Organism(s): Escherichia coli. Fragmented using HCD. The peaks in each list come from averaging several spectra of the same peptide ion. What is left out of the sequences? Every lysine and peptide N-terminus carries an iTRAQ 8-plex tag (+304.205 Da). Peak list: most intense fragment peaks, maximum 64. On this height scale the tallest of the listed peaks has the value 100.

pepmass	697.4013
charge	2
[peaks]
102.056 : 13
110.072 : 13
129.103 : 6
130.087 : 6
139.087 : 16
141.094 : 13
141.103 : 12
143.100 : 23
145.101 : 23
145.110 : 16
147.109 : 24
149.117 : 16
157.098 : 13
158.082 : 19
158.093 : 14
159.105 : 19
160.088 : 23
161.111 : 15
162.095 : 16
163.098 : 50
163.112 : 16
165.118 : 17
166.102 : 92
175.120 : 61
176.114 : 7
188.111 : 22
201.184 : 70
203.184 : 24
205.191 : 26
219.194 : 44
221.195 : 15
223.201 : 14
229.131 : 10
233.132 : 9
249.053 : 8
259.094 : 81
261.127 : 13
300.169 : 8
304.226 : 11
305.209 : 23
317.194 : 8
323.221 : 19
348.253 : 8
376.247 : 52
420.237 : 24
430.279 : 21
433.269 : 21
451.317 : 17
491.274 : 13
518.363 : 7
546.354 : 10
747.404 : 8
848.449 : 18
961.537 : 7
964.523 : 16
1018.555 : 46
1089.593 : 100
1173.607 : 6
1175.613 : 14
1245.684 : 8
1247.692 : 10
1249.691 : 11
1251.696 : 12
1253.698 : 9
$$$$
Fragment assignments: 102.056 = imm E; 158.093 = y1-NH3; 175.120 = y1; 229.131 = y2-NH3; 300.169 = y3-NH3; 305.209 = intact tag; 317.194 = y3; 348.253 = a1; 376.247 = b1; 430.279 = y4; 433.269 = b2; 518.363 = a3; 546.354 = b3; 747.404 = y7; 848.449 = y8; 961.537 = y9; 964.523 = b7; 1018.555 = y10
Best hit: AGLTSTEIAAR
ID confidence: secure, 99%
Modifications: only the fixed ones
Elemental formula: C52[13C]7H104N17[15N]O20
Bonds covered: 7 of 10
Residues the ladder does not order: S5-E7